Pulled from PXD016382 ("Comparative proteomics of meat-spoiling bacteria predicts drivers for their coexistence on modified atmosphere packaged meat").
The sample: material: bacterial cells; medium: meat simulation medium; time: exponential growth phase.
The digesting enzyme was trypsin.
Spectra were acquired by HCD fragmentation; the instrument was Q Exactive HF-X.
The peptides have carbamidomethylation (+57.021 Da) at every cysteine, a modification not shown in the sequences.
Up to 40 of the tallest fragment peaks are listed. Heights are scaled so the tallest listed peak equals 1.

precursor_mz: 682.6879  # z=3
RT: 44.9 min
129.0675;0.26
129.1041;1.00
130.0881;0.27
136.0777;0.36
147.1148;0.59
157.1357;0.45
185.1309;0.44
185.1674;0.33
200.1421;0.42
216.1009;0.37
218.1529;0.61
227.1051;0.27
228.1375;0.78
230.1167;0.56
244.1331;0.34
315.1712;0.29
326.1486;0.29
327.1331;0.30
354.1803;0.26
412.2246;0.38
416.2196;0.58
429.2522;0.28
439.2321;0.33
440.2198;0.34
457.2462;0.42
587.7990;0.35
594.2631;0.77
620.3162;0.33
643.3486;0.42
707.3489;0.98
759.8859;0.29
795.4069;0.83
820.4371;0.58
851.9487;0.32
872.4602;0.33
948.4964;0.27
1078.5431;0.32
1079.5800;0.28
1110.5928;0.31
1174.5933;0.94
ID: AGTNLADKTPEQLLNM[Oxidation]DAK (0.99)
Elemental formula: C85H144N24O32S
Precursor error: +15.6 ppm
Explained intensity: 89%
Cleavages seen: 12 of 18
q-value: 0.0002
Protein match: Probable manganese-dependent inorganic pyrophosphatase (ppaC, A0AAW9JYZ6)
Location: 187-205
Residues the ladder does not order: A1-G2, D7-T9, P10-E11, N15-D17
Peak assignments: b2 (129.0675) | y1-H2O (129.1041) | y1-NH3 (130.0881) | y1 (147.1148) | int(LA-CO) (157.1357) | int(LA) (185.1309) | y2-H2O (200.1421) | int(TN) (216.1009) | y2 (218.1529) | int(PE) (227.1051) | int(NL) (228.1375) | b3 (230.1167) | int(DK) (244.1331) | y3-H2O (315.1712) | b4-H2O (326.1486) | b4-NH3 (327.1331) | y6++ (354.1803) | y4-CH4SO (416.2196) | a5 (429.2522) | b5-H2O (439.2321) | b5-NH3 (440.2198) | b5 (457.2462) | y10++ (587.7990) | y5 (594.2631) | y6-CH4SO (643.3486) | y6 (707.3489) | y13++ (759.8859) | y14++ (795.4069) | y7 (820.4371) | y15++ (851.9487) | b9 (872.4602) | y8 (948.4964) | y10-CH4SO (1110.5928) | y10 (1174.5933)